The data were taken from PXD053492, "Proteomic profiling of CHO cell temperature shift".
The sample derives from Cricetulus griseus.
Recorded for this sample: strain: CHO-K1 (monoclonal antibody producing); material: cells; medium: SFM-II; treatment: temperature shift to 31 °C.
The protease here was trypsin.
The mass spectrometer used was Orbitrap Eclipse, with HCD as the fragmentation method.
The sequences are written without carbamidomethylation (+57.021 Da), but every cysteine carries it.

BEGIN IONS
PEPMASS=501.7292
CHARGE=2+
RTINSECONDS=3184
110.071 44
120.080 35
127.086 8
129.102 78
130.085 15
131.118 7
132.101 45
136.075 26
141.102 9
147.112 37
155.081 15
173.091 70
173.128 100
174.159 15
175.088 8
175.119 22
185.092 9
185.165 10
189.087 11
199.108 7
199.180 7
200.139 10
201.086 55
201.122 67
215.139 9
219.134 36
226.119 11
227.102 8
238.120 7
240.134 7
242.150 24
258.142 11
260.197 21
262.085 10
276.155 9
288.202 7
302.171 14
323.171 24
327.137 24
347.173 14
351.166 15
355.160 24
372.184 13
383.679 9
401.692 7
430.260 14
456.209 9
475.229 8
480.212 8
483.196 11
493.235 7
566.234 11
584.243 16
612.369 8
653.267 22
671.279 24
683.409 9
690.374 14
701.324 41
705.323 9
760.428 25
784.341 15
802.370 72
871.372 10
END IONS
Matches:
* AEPPQCTSL (almost certain)
PTMs: only the fixed ones
Theoretical neutral mass: 1001.4488 Da
Error: -4.9 ppm
Share of listed intensity explained: 31%
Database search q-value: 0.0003
Peptide ends: one end was not made by the enzyme
Assigned peaks:
ion	m/z
y1	132.10
y2	219.13
y4	480.21
y6	705.32
y7	802.37
b2	201.09
y2-18	201.12
y3-18	302.17
a2	173.09
internal-PPQ	323.17
internal-PPQCTS	671.28